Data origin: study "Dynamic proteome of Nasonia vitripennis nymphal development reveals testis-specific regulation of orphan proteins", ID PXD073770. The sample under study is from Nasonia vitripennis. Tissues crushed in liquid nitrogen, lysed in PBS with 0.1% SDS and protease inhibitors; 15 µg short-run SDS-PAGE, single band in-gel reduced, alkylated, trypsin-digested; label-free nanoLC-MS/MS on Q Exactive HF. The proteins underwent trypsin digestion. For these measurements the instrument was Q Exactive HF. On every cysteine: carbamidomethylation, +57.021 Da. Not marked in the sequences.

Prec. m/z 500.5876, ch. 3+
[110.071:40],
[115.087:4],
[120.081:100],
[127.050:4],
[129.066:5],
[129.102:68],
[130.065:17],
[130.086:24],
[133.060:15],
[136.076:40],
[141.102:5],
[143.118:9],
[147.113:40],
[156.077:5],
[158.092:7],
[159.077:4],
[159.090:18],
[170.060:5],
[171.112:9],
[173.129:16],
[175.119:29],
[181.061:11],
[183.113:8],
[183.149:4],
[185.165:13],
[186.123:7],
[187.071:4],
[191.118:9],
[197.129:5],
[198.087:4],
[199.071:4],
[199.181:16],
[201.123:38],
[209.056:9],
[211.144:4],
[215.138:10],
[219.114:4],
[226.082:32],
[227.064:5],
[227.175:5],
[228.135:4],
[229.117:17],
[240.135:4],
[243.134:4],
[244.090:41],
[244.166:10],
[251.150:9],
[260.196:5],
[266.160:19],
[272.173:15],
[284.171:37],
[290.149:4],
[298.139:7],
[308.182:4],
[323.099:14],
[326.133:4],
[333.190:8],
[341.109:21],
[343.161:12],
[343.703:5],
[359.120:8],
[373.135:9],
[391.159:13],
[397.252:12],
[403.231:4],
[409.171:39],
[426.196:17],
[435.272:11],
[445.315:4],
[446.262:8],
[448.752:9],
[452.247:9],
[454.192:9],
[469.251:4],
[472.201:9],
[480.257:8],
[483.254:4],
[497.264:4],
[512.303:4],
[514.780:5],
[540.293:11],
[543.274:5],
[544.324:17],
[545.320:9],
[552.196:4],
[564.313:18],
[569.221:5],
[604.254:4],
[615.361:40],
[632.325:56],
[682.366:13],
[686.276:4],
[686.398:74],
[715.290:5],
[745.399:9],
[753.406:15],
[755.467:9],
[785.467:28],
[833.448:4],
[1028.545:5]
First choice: ENDIDQVAAFIHK
Reliability: almost certain, 99%
Elemental formula: C66H102N18O22
Intensity explained: 55%
Bond coverage: 10 of 12
Neutral mass: 1498.741 Da
What each peak is: 147.11 -> y1 | 284.17 -> y2 | 397.25 -> y3 | 544.32 -> y4 | 615.36 -> y5 | 308.18 -> y5(2+) | 686.40 -> y6 | 343.70 -> y6(2+) | 785.47 -> y7 | 1028.55 -> y9 | 514.78 -> y9(2+) | 244.09 -> b2 | 359.12 -> b3 | 472.20 -> b4 | 715.29 -> b6 | 129.10 -> y1-H2O | 130.09 -> y1-NH3 | 266.16 -> y2-H2O | 448.75 -> y8-NH3(2+) | 226.08 -> b2-H2O | 227.06 -> b2-NH3 | 341.11 -> b3-H2O | 454.19 -> b4-H2O | 569.22 -> b5-H2O | 143.12 -> VA-CO internal | 171.11 -> VA internal | 191.12 -> AF-CO internal | 201.12 -> DI-CO internal | 219.11 -> AF internal | 228.14 -> QV internal | 229.12 -> DI internal | 251.15 -> IH internal | 290.15 -> AAF internal | 343.16 -> NDI internal | 403.23 -> AAFI internal | 110.07 -> H immonium | 120.08 -> F immonium